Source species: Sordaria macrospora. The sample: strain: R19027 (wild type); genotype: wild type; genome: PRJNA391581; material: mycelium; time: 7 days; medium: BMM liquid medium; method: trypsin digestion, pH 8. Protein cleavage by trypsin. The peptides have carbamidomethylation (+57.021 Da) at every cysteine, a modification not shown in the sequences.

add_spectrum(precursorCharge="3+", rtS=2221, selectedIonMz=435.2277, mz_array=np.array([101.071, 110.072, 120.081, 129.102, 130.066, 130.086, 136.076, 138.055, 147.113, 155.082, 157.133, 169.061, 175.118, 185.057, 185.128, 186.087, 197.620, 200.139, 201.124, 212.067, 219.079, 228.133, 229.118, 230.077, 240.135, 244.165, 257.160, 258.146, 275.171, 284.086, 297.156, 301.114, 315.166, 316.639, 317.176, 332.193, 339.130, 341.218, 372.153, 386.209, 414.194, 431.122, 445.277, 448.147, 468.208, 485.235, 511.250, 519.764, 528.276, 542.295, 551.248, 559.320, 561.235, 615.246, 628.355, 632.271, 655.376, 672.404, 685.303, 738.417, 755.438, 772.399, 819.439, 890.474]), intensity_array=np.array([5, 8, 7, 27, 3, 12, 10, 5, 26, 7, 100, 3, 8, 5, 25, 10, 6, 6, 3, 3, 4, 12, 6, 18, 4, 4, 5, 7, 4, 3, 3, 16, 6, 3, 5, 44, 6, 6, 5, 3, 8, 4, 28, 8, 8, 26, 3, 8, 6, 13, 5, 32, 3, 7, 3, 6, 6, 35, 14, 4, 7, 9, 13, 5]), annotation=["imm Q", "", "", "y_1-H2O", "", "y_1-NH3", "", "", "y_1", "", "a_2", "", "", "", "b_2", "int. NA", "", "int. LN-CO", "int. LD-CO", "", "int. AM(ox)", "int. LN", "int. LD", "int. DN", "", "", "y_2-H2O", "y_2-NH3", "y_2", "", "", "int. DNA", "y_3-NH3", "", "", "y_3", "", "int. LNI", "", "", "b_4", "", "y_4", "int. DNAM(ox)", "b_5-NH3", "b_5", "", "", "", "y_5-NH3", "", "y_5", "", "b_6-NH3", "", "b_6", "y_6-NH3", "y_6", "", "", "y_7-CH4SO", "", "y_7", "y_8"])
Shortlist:
1) ALDNAM(ox)LNIGQK (prob. 99%)
Mods: oxidation on M6 | Elemental formula: C54H94N16O19S | Calculated monoisotopic mass: 1302.6602 Da | Precursor mass error: +0.8 ppm | Organism: Sordaria macrospora